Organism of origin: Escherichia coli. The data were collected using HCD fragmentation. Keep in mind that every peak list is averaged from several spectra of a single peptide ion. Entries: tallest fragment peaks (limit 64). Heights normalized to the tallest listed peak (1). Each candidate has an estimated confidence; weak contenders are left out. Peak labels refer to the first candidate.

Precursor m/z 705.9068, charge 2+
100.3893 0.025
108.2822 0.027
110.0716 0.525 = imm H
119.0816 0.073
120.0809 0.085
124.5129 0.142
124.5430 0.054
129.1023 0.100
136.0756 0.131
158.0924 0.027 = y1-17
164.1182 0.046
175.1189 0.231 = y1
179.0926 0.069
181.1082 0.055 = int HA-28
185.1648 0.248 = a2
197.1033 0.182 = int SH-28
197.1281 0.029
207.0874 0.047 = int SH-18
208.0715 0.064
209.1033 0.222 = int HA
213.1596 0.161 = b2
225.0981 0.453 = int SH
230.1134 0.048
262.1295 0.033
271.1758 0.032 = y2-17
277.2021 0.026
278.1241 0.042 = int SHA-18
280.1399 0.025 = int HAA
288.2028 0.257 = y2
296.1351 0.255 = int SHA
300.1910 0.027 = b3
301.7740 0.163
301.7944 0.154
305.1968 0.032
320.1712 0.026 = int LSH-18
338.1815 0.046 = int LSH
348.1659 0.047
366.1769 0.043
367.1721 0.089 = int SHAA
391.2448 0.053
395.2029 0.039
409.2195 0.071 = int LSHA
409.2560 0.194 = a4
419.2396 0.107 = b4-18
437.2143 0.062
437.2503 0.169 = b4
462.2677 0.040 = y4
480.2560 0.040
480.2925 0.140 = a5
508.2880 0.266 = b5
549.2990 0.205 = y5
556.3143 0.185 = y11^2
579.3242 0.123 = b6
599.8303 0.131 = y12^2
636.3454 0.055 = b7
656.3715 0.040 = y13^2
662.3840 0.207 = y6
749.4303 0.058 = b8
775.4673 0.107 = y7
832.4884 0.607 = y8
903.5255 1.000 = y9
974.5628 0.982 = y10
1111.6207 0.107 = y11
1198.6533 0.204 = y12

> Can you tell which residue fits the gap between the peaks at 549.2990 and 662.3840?
The difference is 113.0850, which corresponds to leucine or isoleucine (L/I), residue mass 113.0841.

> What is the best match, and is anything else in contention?
VLSHAAGLISSSLR
Estimated probability: 0.99

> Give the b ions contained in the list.
b2, b3, b4, b5, b6, b7 and b8.